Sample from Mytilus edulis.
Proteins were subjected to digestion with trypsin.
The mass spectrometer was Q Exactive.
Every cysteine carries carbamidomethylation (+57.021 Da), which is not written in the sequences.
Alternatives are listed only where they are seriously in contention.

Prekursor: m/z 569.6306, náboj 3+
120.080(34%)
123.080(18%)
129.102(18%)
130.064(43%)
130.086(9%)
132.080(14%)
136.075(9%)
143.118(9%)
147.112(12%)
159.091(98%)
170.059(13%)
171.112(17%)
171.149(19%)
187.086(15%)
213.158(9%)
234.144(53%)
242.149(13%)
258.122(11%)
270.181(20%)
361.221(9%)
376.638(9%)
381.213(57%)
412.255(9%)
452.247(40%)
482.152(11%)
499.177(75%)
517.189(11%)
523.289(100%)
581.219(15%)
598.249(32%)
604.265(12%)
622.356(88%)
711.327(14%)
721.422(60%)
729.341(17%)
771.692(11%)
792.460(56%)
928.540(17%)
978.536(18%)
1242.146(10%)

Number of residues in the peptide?
Residues: 16.

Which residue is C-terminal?
Lysine (K)

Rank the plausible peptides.
EGTNDVLWAVVAAFSK (confidence 99%)

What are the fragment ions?
immonium F at 120.08 | y1-18 at 129.10 | y1-17 at 130.09 | AV-28 internal at 143.12 | y1 at 147.11 | immonium W at 159.09 | AV internal at 171.11 | VL internal at 213.16 | y2 at 234.14 | VAA internal at 242.15 | WA internal at 258.12 | AVV internal at 270.18 | y3 at 381.21 | y4 at 452.25 | b5-18 at 499.18 | b5 at 517.19 | y5 at 523.29 | b6-18 at 598.25 | y6 at 622.36 | b7-18 at 711.33 | y7 at 721.42 | b7 at 729.34 | y8 at 792.46 | y9 at 978.54

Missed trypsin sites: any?
Zero.

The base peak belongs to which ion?
m/z 523.289 is due to y5, that is, the last 5 residues (AAFSK), charge 1+.

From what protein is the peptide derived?
GOLPH3 (MEDL_38802, A0A8S3SVT6), residues 271 to 286.